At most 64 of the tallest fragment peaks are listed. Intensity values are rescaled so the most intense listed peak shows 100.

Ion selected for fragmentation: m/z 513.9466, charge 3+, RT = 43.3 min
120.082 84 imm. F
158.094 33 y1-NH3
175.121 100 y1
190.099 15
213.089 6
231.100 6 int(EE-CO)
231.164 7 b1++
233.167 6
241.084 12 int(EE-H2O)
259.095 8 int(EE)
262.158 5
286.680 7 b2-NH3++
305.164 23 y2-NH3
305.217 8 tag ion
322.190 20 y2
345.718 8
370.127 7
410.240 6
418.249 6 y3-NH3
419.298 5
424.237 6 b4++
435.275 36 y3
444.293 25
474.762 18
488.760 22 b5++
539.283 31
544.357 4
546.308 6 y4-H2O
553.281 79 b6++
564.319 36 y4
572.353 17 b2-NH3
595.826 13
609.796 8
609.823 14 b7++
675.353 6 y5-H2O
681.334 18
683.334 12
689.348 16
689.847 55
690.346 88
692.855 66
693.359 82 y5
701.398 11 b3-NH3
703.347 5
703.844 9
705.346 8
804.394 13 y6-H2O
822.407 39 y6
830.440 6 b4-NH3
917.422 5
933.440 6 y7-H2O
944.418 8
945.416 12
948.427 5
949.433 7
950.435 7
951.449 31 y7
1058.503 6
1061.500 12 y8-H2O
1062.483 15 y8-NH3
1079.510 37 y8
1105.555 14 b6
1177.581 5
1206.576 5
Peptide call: [+304.2071]-RQEEEELFR
Assignment confidence: high
Modifications: a TMTpro tag on the N-terminus | Elemental formula: C60[13C]7H107N17[15N]2O22 | Calculated monoisotopic mass: 1538.8014 Da | Share of listed intensity explained: 62% | Bond coverage: 8 of 8 | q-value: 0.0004 | Protein match: GRB10-interacting GYF protein 1 (Gigyf1, Q99MR1) | Organism: Mus musculus | Residues whose order the peaks leave open: none

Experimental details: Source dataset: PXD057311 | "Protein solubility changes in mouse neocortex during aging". The sample was prepared from Mus musculus. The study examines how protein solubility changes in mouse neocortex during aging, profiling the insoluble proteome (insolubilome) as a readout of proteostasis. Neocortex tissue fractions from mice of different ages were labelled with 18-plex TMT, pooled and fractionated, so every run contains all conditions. Proteins were digested with trypsin. Tandem mass spectra were obtained on Orbitrap Exploris 480 by means of HCD fragmentation.